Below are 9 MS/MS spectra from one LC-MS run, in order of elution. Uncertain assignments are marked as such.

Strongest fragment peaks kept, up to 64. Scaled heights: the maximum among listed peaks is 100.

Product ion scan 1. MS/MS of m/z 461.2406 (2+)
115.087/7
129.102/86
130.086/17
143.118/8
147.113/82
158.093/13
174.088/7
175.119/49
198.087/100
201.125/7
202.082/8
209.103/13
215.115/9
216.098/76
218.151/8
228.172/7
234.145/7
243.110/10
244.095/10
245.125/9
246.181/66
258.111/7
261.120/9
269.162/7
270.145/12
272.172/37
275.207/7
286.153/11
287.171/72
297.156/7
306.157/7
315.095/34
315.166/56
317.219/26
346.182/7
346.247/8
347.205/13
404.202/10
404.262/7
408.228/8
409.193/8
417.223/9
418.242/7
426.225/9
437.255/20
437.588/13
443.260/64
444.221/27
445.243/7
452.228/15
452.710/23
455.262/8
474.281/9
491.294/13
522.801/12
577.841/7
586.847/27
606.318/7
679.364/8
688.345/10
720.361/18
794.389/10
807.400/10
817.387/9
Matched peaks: no assignments
Best match: no confident match

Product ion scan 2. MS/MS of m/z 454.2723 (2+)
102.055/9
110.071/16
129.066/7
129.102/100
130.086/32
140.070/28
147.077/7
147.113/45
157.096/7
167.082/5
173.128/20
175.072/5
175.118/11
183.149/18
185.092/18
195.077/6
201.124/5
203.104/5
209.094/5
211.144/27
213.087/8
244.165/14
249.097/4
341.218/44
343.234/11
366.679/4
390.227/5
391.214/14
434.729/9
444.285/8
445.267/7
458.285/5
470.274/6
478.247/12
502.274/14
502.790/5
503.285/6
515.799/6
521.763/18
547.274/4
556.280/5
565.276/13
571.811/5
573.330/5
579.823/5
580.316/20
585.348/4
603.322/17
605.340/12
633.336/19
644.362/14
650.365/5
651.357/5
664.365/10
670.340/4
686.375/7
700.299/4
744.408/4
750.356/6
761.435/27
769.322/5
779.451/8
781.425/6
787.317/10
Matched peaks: no assignments
Best match: unidentified

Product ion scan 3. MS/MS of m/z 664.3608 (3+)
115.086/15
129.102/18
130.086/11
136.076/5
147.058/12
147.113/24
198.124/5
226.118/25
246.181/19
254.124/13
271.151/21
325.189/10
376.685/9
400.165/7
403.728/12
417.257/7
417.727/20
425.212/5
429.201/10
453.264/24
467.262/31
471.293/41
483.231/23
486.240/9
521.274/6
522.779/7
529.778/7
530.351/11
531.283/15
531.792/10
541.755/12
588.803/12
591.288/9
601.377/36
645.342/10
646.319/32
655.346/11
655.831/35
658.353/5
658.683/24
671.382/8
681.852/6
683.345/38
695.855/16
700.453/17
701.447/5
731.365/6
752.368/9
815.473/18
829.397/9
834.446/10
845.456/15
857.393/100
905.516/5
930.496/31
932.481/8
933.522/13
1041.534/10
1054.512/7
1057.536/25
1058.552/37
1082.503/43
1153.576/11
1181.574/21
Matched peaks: no assignments
Best match: unidentified

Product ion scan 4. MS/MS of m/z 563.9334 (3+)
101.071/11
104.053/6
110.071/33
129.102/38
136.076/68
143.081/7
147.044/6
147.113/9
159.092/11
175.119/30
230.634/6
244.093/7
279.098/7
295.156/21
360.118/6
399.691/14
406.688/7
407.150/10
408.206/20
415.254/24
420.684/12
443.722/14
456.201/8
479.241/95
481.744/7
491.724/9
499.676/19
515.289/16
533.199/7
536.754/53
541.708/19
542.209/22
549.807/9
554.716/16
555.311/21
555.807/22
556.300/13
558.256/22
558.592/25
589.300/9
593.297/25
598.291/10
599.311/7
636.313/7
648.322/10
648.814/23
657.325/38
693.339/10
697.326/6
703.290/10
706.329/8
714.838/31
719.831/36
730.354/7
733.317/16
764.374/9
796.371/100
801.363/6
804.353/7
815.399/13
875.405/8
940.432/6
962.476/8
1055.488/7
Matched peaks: no assignments
Best match: unknown

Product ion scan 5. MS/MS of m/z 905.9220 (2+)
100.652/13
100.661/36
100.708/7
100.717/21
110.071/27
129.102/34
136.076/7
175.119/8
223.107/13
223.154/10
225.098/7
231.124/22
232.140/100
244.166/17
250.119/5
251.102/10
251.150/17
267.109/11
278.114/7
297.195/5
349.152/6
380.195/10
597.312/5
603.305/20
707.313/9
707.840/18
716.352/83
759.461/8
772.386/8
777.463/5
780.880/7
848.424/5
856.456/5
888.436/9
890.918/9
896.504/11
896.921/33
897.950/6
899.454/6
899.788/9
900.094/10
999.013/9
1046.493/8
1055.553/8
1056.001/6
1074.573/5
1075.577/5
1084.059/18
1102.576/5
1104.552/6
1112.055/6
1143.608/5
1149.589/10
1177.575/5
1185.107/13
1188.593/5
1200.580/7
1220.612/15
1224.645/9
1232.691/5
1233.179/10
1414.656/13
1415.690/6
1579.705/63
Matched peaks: 175.119 [y1], 232.140 [y2], 707.313 [y6], 603.305 [y11 2+], 716.352 [y13 2+], 780.880 [y14 2+], 251.102 [b2], 1579.705 [b14], 1046.493 [y9-NH3], 707.840 [y13-NH3 2+], 223.107 [a2], 896.921 [precursor-H2O 2+], 136.076 [immonium Y]
Best match: SYEPEAASLRWSSDGR
Assignment confidence: probable
Error: +0.7 ppm
Protein: Chaperone protein HtpG (htpG, B2UP42)

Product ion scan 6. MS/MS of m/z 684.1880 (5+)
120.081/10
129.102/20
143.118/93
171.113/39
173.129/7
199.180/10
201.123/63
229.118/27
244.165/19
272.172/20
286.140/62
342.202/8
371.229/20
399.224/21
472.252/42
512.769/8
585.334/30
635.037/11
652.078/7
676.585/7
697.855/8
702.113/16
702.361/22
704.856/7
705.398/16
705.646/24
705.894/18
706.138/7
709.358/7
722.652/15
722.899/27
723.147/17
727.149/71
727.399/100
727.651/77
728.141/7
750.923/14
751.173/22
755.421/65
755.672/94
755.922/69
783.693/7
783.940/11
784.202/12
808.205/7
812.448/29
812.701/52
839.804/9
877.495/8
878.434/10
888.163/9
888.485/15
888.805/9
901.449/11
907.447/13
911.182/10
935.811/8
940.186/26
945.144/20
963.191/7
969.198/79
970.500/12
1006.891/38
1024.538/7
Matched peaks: 244.165 [y2], 839.804 [y22 3+], 877.495 [y23 3+], 911.182 [y24 3+], 940.186 [y25 3+], 969.198 [y26 3+], 1006.891 [y27 3+], 171.113 [b2], 286.140 [b3], 399.224 [b4], 129.102 [y1-H2O], 143.118 [a2], 371.229 [a4], 342.202 [int. DII], 120.081 [immonium F]
Best match: AVDIISSTLAEGDRVVIRNFGTFQVKEVKPK
Assignment confidence: probable
Error: +6.1 ppm
Protein: Histone family protein DNA-binding protein (Amuc_0281, B2UMR7)

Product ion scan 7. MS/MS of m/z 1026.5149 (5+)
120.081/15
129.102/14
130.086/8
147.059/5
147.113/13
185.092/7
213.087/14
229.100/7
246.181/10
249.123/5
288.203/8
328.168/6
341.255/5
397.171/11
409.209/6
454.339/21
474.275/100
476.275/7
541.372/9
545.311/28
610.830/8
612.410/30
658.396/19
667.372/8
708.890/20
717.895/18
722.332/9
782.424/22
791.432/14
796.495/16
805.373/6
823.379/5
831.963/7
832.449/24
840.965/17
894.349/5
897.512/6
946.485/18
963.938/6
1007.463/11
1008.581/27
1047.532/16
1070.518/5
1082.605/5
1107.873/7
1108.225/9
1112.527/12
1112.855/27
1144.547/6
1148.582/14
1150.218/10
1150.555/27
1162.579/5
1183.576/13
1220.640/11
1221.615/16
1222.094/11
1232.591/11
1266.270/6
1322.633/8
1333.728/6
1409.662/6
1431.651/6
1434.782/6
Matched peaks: no assignments
Best match: not identified

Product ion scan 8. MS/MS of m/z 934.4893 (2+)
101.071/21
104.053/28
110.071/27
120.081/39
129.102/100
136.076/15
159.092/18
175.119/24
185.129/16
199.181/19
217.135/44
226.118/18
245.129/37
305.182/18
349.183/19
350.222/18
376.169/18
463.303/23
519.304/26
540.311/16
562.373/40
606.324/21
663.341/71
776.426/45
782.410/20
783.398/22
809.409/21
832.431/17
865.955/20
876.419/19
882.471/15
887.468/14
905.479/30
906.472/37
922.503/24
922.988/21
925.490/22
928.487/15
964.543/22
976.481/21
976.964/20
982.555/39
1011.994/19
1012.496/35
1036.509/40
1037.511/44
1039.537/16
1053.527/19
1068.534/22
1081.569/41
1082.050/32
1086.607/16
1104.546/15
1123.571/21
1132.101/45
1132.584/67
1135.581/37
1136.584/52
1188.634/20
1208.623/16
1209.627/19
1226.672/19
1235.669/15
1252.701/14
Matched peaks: no assignments
Best match: unassigned
Several fragments fit a peptide of similar m/z: IVHLVPSMESGGVEQVVMELGSGLSSR [z=3] - 175.119 [y1], 349.183 [y3], 463.303 [b4], 562.373 [b5], 606.324 [y6], 663.341 [y7], 776.426 [y8], 1036.509 [y10], 1135.581 [y11]

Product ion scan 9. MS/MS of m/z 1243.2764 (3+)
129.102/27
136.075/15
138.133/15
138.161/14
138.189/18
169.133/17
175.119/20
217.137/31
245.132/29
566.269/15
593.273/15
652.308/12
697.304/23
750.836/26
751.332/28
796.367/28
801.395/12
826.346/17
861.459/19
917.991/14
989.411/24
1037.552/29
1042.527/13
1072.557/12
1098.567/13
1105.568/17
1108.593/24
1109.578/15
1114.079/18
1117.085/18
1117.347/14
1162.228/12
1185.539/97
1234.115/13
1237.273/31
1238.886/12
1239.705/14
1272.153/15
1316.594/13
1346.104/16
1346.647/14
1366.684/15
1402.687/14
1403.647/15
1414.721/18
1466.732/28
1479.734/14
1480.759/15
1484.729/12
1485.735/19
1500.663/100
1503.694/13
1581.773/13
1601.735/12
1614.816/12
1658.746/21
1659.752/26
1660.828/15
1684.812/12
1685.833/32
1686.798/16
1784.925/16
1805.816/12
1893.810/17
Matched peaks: no assignments
Best match: not identified

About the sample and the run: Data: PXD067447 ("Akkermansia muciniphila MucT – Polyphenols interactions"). The sample comes from Akkermansia muciniphila ATCC BAA-835. Experimental condition: strain: MucT (ATCC BAA-835); material: cells; medium: basal medium; treatment: vehicle control; time: 21 h. The digest was prepared with trypsin. Fragmentation was carried out by HCD, with Orbitrap Exploris 480 as the instrument.